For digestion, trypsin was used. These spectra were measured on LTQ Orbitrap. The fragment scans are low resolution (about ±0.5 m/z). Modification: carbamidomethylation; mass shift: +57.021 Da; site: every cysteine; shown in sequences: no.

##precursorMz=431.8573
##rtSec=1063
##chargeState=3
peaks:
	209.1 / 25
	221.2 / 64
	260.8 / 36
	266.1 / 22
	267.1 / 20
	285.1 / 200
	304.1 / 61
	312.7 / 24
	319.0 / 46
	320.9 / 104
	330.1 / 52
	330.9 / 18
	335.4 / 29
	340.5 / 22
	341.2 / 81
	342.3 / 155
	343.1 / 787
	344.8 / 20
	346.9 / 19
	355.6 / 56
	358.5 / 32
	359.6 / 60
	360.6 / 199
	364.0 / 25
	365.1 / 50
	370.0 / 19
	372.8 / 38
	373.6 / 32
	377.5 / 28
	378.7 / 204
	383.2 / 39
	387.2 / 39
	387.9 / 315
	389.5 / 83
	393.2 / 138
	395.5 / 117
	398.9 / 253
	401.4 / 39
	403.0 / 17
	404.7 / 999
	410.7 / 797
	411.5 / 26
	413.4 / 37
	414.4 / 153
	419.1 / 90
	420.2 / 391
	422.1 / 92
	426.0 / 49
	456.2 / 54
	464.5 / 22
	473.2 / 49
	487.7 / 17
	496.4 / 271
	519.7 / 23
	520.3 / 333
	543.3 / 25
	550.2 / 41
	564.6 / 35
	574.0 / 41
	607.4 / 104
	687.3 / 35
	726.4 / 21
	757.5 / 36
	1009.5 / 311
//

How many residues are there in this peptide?
The peptide has 10 residues.

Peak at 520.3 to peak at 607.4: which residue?
With a residue mass of 87.0, serine (S) matches the gap of 87.1.

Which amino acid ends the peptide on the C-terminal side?
Arginine, i.e. R.

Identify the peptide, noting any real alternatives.
M(ox)HHQHSPTM(ox)R
Confidence: 95%

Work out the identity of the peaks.
520.3 = y(4)+, 387.9 = b(6)++, 1009.5 = y(8)+, 496.4 = y(8)-H2O++, 378.7 = b(6)-H2O++, 285.1 = b(2)+, 607.4 = y(5)+, 422.1 = b(3)+, 550.2 = b(4)+, 574.0 = y(9)++, 372.8 = y(6)++, 687.3 = b(5)+